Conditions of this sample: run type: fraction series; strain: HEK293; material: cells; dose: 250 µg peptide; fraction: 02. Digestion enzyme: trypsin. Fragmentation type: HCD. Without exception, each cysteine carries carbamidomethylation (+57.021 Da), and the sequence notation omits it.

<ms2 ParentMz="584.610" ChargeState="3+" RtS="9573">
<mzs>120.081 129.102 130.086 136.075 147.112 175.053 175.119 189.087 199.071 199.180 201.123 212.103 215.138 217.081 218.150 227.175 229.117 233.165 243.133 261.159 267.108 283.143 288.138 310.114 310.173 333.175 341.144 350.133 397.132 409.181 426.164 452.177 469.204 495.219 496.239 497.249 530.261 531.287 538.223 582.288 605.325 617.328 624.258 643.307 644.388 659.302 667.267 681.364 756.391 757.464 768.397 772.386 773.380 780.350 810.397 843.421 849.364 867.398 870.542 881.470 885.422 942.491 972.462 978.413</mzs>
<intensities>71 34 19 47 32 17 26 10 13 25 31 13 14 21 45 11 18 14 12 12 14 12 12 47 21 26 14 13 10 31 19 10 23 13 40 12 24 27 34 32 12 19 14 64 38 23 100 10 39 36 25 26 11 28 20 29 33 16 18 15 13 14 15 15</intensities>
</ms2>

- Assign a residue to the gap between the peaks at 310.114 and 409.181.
  Here the gap is 99.067, a match for valine (V) with its residue mass of 99.068.

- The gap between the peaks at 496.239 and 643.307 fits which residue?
  A residue mass of 147.068, that of phenylalanine (F), matches the observed gap of 147.068.

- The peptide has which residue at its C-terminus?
  K, lysine.

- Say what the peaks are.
  147.112,y1 +K
218.150,y2 +A
333.175,y3 +D
496.239,y4 +Y
643.307,y5 +F
756.391,y6 +L
972.462,y8 +SE
310.114,b2 +[Carbamyl]-EH
409.181,b3 +V
538.223,b4 +E
667.267,b5 +E
780.350,b6 +I
129.102,y1-H2O
130.086,y1-NH3
201.123,y2-NH3
849.364,b7-H2O
978.413,b8-H2O
189.087,int. SE-CO
199.071,int. SE-H2O
215.138,int. EI-CO
217.081,int. SE
229.117,int. VE
233.165,int. LF-CO
243.133,int. EI
261.159,int. LF
350.133,int. YDA
426.164,int. FYD
495.219,int. HVEE
120.081,immonium F
136.075,immonium Y

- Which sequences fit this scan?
  [Carbamyl]-EHVEEISELFYDAK, probable, 90%

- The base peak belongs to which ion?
  The peak at m/z 667.267 is assigned to b5, which represents the first 5 residues (EHVEE), charge 1+.

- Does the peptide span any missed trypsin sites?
  The peptide contains none.

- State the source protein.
  RuvB-like 1 (RUVBL1, Q9Y265), residues 428 to 441.

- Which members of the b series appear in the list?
  b2, b3, b4, b5 and b6.